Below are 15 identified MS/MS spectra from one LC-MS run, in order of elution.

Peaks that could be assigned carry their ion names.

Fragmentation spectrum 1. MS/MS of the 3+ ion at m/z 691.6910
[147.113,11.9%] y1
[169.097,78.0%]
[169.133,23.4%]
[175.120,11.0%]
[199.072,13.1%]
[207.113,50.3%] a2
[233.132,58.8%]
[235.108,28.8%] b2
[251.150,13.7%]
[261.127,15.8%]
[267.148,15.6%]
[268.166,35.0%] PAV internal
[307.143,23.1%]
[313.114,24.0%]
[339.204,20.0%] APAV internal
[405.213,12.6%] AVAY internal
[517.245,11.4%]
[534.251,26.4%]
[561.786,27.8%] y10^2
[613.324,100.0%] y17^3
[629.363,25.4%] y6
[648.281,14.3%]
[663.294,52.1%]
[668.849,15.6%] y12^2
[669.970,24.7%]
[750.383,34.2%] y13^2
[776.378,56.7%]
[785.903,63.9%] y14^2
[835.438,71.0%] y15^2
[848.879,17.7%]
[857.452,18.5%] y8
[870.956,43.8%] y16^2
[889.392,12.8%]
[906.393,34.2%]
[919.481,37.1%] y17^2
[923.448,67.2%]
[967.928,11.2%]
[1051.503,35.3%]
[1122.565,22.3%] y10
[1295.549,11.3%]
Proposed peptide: YAPAVAYTIHQNNPSAQVK picked at isotope +1
Est. probability: 99%
Could also be: -
Modifications: none | Chemical formula: C93H142N26O28 | Bonds covered: 10 of 18 | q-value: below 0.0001 | Residues the ladder does not order: Y1-A2, T8-I9, H10-Q11, P14-V18

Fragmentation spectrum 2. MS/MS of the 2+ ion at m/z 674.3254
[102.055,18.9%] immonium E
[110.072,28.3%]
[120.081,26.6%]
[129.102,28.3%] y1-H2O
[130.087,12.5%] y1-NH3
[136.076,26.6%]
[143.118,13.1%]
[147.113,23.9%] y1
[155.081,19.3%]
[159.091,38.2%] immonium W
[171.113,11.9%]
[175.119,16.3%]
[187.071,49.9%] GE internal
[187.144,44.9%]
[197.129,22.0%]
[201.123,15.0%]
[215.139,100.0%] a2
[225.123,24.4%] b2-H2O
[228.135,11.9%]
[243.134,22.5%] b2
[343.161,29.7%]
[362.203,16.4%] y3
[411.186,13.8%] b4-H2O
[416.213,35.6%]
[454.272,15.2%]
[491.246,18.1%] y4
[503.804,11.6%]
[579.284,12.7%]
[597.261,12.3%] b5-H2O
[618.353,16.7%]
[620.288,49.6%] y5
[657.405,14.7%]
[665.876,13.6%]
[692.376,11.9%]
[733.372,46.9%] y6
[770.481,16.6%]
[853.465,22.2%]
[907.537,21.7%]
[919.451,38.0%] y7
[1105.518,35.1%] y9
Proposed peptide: E(me)VGEWIEENTK
Est. probability: 90%
Could also be: -
Modifications: methylation on E1 | Chemical formula: C59H90N14O22 | Bonds covered: 7 of 10 | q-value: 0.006 | Residues the ladder does not order: E1-V2, G3-E4, N9-T10

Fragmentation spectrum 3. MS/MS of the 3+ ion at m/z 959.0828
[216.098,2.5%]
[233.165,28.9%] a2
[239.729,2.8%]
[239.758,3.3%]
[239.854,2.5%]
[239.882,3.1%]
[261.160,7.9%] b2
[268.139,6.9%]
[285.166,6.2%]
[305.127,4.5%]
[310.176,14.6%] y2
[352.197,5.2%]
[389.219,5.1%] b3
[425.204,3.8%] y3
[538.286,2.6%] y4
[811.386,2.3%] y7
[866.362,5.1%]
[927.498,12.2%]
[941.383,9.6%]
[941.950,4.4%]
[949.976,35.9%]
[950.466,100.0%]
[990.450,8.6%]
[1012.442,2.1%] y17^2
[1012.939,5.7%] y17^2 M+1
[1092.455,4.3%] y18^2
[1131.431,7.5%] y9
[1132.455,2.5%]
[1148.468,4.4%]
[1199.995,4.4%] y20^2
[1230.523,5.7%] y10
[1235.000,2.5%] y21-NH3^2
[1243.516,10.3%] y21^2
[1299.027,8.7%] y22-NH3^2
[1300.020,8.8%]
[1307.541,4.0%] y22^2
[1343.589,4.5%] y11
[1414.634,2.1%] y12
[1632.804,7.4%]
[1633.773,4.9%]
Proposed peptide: FIQSSQC(cam)GWDNHALVC(cam)C(cam)GTDIDYK picked at isotope +1
Est. probability: 99%
Could also be: -
Modifications: carbamidomethylation on C7, carbamidomethylation on C16 and carbamidomethylation on C17 | Chemical formula: C122H180N34O41S3 | Bonds covered: 13 of 23 | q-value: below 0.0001 | Residues the ladder does not order: F1-I2, S5-Q6, G8-H12, G18-D20, Y23-K24

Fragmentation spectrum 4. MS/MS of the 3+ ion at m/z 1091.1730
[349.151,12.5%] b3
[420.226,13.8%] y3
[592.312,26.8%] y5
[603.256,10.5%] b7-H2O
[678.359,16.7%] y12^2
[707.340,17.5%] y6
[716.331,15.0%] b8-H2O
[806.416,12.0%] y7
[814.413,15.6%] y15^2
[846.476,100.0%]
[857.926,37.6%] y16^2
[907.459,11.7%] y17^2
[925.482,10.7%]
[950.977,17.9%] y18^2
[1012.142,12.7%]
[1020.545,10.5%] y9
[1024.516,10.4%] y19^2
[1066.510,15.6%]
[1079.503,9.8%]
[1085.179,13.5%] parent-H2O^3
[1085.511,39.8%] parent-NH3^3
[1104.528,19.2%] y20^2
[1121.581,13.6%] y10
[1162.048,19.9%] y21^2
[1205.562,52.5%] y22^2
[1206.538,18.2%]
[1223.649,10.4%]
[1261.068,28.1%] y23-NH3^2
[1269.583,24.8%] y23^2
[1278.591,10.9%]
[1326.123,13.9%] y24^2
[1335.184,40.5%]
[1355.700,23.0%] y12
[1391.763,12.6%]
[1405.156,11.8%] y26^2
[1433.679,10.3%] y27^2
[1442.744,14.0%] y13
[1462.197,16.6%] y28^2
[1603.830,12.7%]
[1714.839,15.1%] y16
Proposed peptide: YGQGGGTLQSDC(cam)FSVSGQSPHTTLVDTAC(cam)IK
Est. probability: 99%
Could also be: -
Modifications: carbamidomethylation on C12 and carbamidomethylation on C29 | Chemical formula: C137H215N39O50S2 | Bonds covered: 21 of 30 | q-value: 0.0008 | Residues the ladder does not order: Y1-Q3, G6-T7, G17-Q18, P20-H21, T23-L24, T27-A28, C29-K31

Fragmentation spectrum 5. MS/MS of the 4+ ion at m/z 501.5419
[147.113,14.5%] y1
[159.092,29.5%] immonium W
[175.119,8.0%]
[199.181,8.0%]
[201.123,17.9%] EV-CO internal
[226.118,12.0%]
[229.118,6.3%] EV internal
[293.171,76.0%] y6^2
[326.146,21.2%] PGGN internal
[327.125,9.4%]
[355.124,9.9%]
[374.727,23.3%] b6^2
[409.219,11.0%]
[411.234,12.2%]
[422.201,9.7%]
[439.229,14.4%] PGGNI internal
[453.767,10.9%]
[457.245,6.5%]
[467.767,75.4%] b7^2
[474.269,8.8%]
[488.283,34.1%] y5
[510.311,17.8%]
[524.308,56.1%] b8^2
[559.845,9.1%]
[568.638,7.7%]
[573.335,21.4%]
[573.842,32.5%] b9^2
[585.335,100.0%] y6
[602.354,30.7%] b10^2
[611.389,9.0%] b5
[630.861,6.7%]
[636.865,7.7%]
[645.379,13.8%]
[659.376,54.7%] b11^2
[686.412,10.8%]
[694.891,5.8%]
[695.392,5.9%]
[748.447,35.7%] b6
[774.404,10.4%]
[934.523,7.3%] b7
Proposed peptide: LREVLHWLVGNVPGGNIK picked at isotope +2
Est. probability: 99%
Could also be: -
Modifications: none | Chemical formula: C92H149N27O23 | Bonds covered: 10 of 17 | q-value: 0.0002 | Residues the ladder does not order: L1-L5, G14-I17

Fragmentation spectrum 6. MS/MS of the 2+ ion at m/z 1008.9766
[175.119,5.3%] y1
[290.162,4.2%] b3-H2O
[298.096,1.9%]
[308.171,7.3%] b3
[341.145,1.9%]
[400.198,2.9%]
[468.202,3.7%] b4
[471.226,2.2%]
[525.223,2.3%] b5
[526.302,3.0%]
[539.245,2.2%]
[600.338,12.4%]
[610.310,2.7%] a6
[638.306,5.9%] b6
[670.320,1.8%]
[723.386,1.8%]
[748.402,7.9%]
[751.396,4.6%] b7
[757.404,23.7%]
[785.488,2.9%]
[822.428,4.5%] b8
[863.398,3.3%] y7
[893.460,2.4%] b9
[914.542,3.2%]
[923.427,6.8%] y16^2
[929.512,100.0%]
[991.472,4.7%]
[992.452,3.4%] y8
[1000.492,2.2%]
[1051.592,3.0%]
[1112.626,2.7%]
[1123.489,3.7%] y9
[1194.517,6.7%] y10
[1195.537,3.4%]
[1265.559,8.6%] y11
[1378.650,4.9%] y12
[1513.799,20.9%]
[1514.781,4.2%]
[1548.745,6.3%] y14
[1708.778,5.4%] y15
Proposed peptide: GIHC(cam)GLLAAMESQAEC(cam)LR picked at isotope +1
Est. probability: 99%
Could also be: -
Modifications: carbamidomethylation on C4 and carbamidomethylation on C16 | Chemical formula: C82H138N26O27S3 | Bonds covered: 11 of 17 | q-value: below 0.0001 | Residues the ladder does not order: G1-I2, S12-L17

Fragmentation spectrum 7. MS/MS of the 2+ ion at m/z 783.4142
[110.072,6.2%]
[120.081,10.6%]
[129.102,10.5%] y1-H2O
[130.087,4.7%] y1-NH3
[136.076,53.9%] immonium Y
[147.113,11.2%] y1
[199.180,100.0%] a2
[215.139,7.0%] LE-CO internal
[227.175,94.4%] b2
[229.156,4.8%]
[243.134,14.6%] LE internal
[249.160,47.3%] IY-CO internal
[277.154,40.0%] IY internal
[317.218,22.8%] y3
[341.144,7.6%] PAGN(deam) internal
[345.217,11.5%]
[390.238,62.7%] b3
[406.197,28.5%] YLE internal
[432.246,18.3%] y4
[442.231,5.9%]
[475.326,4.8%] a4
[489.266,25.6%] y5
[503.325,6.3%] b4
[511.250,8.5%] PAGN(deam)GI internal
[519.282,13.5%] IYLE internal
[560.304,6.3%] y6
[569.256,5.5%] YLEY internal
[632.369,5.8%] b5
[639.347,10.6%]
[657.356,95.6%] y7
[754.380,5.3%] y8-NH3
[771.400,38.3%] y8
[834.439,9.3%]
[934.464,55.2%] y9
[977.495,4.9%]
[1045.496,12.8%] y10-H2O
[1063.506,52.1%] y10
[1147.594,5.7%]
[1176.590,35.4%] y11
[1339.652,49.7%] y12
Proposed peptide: IIYLEYNPAGN(deam)GIK
Est. probability: 99%
Could also be: -
Modifications: deamidation on N11 | Chemical formula: C73H112N16O22 | Bonds covered: 11 of 13 | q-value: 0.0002 | Residues the ladder does not order: G12-I13

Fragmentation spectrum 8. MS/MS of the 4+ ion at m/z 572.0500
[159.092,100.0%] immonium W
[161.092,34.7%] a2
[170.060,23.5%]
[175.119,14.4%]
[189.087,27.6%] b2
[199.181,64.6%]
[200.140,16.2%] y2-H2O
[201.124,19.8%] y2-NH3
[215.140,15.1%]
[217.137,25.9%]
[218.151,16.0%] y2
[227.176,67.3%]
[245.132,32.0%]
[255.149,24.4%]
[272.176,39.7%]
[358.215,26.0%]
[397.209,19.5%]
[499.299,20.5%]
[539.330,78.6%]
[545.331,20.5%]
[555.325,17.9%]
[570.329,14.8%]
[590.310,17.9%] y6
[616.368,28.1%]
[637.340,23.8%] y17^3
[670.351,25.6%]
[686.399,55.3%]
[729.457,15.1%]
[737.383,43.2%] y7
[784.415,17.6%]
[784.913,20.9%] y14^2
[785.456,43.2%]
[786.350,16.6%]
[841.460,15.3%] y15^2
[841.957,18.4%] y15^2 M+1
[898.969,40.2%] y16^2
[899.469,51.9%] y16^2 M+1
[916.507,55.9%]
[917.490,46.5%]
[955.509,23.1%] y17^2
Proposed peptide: STWLDINIRPDHVFADSVAK picked at isotope +1
Est. probability: 90%
Could also be: -
Modifications: none | Chemical formula: C103H158N28O31 | Bonds covered: 8 of 19 | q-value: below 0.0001 | Residues the ladder does not order: S1-T2, N7-V13, A15-V18, A19-K20

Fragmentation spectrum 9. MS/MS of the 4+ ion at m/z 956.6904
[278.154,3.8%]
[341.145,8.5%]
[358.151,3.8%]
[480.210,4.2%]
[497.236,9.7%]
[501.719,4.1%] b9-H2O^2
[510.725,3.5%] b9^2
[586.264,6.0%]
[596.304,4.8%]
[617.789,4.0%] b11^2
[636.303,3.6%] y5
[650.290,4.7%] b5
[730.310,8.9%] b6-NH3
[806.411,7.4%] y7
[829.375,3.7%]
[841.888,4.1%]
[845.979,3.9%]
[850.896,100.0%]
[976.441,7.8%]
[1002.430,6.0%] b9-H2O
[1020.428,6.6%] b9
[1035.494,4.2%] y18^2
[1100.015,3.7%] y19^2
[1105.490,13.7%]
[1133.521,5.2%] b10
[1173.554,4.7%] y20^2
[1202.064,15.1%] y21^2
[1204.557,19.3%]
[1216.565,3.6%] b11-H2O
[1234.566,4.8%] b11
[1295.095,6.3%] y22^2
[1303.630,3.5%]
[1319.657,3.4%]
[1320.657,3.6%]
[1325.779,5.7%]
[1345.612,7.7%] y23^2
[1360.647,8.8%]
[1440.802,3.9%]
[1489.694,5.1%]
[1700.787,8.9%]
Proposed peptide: YRTDNPDGTITWGFENEDGTFKEETLGIDC(cam)TIK picked at isotope +1
Est. probability: 90%
Could also be: -
Modifications: carbamidomethylation on C30 | Chemical formula: C166H248N42O60S | Bonds covered: 10 of 32 | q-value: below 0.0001 | Residues the ladder does not order: Y1-N5, P6-T9, N16-L26, G27-I28, D29-K33

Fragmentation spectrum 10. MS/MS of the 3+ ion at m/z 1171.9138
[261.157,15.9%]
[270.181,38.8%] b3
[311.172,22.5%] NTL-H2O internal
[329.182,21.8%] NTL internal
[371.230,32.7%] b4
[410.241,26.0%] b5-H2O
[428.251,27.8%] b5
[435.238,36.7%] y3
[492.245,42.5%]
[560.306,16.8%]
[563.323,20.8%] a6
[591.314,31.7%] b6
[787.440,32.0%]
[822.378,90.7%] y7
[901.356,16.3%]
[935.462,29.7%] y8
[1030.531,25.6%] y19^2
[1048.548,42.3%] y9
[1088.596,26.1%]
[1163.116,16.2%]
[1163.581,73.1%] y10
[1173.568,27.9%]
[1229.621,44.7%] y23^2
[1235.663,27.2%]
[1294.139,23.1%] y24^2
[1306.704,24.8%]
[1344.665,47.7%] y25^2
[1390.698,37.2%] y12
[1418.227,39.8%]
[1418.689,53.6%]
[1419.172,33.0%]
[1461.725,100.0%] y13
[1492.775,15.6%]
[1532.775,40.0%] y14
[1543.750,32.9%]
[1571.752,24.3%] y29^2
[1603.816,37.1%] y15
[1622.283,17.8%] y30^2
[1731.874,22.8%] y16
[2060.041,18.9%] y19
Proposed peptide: AVVTGYSFTEDPSVNTLQAAANLDLISNADC(cam)KK picked at isotope +1
Est. probability: 99%
Could also be: -
Modifications: carbamidomethylation on C31 | Chemical formula: C151H242N40O54S | Bonds covered: 18 of 32 | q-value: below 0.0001 | Residues the ladder does not order: A1-V3, S7-F8, D11-V14, N15-L17, N22-L23, S27-D30, C31-K33

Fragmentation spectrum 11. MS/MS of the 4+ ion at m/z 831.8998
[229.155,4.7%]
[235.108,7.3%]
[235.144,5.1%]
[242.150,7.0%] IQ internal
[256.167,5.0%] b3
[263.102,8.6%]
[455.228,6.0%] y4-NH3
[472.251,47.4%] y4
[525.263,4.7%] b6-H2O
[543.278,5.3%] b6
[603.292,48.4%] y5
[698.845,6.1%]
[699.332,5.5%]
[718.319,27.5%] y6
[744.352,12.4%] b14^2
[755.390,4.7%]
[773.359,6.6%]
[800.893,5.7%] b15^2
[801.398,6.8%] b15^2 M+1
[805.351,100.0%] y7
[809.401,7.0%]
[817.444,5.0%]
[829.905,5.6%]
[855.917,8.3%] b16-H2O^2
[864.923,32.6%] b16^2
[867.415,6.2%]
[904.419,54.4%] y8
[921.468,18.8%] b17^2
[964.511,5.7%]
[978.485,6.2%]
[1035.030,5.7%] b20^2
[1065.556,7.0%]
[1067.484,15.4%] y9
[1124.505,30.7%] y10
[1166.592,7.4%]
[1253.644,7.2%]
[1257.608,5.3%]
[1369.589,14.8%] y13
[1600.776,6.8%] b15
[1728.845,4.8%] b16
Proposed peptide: LAASEAATFLSHQC(cam)IQILGGMGYVSDMPAER picked at isotope +1
Est. probability: 99%
Could also be: -
Modifications: carbamidomethylation on C14 | Chemical formula: C143H227N39O46S3 | Bonds covered: 15 of 30 | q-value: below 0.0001 | Residues the ladder does not order: L1-A3, S4-A6, A7-C14, P28-R31

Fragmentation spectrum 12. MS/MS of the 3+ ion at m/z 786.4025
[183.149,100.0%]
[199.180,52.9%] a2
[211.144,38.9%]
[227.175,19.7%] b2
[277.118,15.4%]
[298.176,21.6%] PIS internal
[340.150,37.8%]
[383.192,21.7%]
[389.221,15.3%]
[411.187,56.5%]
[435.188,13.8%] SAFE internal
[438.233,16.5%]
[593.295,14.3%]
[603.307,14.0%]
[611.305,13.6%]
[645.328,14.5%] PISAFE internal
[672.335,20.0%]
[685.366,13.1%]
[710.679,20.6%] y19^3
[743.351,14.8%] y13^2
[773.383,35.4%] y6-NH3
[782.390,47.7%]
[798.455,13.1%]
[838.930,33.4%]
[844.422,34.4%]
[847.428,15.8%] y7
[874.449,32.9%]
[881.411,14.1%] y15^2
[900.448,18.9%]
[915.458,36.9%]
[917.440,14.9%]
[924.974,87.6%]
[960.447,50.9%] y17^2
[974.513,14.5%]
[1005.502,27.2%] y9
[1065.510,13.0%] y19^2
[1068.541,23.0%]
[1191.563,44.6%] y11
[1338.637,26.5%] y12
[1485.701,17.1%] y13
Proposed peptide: LLPISAFEFFGEGTGHEYTLK picked at isotope +1
Est. probability: 90%
Could also be: -
Modifications: none | Chemical formula: C112H162N24O32 | Bonds covered: 8 of 20 | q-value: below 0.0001 | Residues the ladder does not order: P3-I4, S5-A6, F7-E8, G11-E12, G13-T14, G15-K21

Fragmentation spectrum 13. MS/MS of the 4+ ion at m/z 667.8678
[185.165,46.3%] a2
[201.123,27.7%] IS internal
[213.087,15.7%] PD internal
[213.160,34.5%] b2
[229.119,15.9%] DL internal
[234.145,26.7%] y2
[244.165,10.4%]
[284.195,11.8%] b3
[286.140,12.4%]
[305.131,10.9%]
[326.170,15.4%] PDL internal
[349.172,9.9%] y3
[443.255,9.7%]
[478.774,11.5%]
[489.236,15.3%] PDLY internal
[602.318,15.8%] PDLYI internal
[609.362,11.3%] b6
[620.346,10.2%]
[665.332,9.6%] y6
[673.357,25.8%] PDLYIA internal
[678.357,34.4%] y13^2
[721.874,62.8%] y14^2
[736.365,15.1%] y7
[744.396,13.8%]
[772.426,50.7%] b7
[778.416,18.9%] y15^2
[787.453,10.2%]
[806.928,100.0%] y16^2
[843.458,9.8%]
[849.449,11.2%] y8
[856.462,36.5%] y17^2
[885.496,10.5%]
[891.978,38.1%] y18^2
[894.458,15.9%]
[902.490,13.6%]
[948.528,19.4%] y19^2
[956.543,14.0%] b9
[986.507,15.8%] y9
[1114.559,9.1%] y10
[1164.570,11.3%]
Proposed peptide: IVAPDLYIAVGISGAIQHLAGMKDSK picked at isotope +1
Est. probability: 99%
Could also be: -
Modifications: none | Chemical formula: C120H199N31O35S | Bonds covered: 17 of 25 | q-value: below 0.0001 | Residues the ladder does not order: I1-V2, P4-L6, G14-I16, G21-K23, S25-K26

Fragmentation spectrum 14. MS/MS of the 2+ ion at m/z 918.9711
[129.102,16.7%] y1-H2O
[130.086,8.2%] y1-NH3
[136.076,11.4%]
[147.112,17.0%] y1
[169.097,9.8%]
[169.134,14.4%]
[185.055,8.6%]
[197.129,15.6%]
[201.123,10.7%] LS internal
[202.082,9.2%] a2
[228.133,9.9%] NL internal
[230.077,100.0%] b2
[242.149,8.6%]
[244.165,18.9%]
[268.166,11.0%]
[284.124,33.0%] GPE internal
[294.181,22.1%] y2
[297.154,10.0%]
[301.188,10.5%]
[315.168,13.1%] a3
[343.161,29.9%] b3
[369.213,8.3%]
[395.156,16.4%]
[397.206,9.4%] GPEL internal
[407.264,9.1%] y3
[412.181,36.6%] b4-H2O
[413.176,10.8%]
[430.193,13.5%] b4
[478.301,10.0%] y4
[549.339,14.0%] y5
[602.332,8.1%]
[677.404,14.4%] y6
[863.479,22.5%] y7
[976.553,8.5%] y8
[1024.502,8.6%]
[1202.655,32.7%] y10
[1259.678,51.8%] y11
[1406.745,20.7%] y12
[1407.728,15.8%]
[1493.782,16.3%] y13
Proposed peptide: DNLSFGPELWQAAIFK picked at isotope +1
Est. probability: 99%
Could also be: -
Modifications: none | Chemical formula: C87H126N20O24 | Bonds covered: 13 of 15 | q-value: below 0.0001 | Residues the ladder does not order: D1-N2, P7-E8

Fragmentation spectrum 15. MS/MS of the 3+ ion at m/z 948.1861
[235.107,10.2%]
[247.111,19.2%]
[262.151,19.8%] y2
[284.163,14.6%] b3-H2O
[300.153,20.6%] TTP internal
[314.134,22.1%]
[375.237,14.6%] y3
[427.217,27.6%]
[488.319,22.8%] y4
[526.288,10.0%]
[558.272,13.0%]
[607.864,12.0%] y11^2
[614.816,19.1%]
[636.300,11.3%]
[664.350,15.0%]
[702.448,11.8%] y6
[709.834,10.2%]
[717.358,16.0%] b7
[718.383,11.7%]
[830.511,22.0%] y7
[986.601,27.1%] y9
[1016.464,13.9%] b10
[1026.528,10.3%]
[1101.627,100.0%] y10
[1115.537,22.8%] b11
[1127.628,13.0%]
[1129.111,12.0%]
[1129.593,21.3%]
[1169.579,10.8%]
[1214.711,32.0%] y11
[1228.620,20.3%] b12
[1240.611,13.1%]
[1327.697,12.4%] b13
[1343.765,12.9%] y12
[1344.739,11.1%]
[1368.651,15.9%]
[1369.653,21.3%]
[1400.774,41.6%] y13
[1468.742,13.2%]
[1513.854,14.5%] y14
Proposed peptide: VTTPFGNPSDVLVLGEIN(deam)GVQTILLSR picked at isotope +2
Est. probability: 90%
Could also be: -
Modifications: deamidation on N18 | Chemical formula: C127H210N32O41 | Bonds covered: 15 of 26 | Residues the ladder does not order: V1-N7, P8-D10, G19-V20, T22-I23, S26-R27

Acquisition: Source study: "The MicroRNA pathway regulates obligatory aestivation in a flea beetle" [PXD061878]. The sample originates from Psylliodes chrysocephalus. Sample conditions: material: whole body, adult females (pool of 4). Digestion protease: trypsin. Mass spectrometer Q Exactive, fragmentation HCD.